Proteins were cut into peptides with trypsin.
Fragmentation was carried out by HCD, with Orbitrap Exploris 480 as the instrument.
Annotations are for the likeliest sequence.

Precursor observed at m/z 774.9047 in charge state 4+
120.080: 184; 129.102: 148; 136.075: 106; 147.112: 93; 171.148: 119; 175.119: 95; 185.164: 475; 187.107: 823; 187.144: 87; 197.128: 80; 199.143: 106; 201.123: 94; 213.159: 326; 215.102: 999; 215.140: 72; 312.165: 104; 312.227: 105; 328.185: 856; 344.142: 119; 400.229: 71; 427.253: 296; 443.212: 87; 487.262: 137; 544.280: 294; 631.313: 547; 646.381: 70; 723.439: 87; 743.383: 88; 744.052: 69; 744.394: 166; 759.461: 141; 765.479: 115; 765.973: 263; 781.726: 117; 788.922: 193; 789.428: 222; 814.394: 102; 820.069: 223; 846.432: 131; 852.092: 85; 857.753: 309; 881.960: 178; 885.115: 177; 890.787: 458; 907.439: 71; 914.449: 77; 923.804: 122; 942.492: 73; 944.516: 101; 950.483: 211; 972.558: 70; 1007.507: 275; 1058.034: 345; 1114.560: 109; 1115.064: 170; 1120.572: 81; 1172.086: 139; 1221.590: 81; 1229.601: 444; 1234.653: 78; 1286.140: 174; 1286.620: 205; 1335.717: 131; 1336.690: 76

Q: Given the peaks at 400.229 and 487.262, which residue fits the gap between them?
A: Measured gap 87.033 versus residue mass 87.032: a match to serine (S).

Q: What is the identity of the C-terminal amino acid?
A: That is arginine (R).

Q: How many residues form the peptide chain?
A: 29 residues.

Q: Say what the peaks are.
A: [(175.12, "y1"), (400.23, "y4"), (487.26, "y5"), (544.28, "y6"), (631.31, "y7"), (744.39, "y8"), (944.52, "y10"), (788.92, "y15++"), (846.43, "y16++"), (881.96, "y17++"), (950.48, "y18++"), (1007.51, "y19++"), (1058.03, "y20++"), (1114.56, "y21++"), (743.38, "y21+++"), (1172.09, "y22++"), (781.73, "y22+++"), (1229.60, "y23++"), (820.07, "y23+++"), (1286.14, "y24++"), (857.75, "y24+++"), (890.79, "y25+++"), (923.80, "y26+++"), (215.10, "b2"), (328.19, "b3"), (427.25, "b4"), (1120.57, "b20++"), (312.17, "y3-NH3"), (187.11, "a2"), (171.15, "int(VV-CO)"), (185.16, "int(VL-CO)"), (187.14, "int(LT-CO)"), (197.13, "int(LT-H2O)"), (199.14, "int(VV)"), (201.12, "int(IS)"), (213.16, "int(VL)"), (215.14, "int(LT)"), (312.23, "int(VLV)"), (344.14, "int(IDD)"), (443.21, "int(VIDD)"), (136.08, "Y immonium"), (789.43, "y15++ iso1"), (1115.06, "y21++ iso1")]

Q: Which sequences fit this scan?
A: DVLVVIDDLTNHADAYREISLLSGSAPGR
Estimated probability: 99%

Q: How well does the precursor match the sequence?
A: Calculation gives m/z 774.9045, hence an error of +0.3 ppm.

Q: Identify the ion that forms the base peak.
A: The ion observed at m/z 215.102 is b2. It represents the first 2 residues (DV), charge 1+.

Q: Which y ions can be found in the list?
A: y1, y4, y5, y6, y7, y8, y10, y15, y16, y17, y18, y19, y20, y21, y22, y23, y24, y25 and y26.

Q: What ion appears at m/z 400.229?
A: The annotation at m/z 400.229 is y4, which stands for the last 4 residues (APGR), charge 1+.